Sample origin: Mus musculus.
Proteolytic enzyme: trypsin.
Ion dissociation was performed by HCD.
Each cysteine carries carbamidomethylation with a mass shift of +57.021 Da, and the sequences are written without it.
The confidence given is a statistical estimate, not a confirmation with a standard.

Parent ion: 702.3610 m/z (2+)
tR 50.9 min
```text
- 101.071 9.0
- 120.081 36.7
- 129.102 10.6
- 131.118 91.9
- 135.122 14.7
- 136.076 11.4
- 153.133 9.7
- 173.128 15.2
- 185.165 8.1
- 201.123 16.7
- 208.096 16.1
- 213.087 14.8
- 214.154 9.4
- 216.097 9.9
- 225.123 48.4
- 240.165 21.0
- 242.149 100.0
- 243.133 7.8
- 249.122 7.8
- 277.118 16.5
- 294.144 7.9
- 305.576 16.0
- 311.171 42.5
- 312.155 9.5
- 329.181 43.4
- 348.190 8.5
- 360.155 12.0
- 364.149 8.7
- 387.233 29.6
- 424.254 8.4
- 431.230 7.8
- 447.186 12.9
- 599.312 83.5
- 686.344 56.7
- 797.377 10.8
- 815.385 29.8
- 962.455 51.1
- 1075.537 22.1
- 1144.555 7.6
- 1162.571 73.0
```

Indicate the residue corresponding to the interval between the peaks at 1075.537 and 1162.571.
The residue mass of serine (S) is 87.032, which matches the gap of 87.034.

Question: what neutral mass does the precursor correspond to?
1402.707 Da, found by subtracting 1.00728 from the m/z and multiplying the difference by 2.

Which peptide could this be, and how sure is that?
LQSLFESPDFSK[Label:13C(6)] (high, 99%)

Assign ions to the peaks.
101.071 -> Q immonium, 120.081 -> F immonium, 135.122 -> y1-H2O+, 153.133 -> y1+, 173.128 -> int(SL-CO), 201.123 -> int(SL), 213.087 -> int(PD), 214.154 -> a2+, 216.097 -> int(QS), 225.123 -> b2-NH3+, 240.165 -> y2+, 242.149 -> b2+, 249.122 -> int(FE-CO), 277.118 -> int(FE), 311.171 -> b3-H2O+, 312.155 -> b3-NH3+, 329.181 -> b3+, 348.190 -> int(SLF), 360.155 -> int(PDF), 364.149 -> int(FES), 387.233 -> y3+, 424.254 -> b4-H2O+, 447.186 -> int(SPDF), 599.312 -> y5+, 686.344 -> y6+, 797.377 -> y7-H2O+, 815.385 -> y7+, 962.455 -> y8+, 1075.537 -> y9+, 1144.555 -> y10-H2O+, 1162.571 -> y10+

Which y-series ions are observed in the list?
y1, y2, y3, y5, y6, y7, y8, y9 and y10.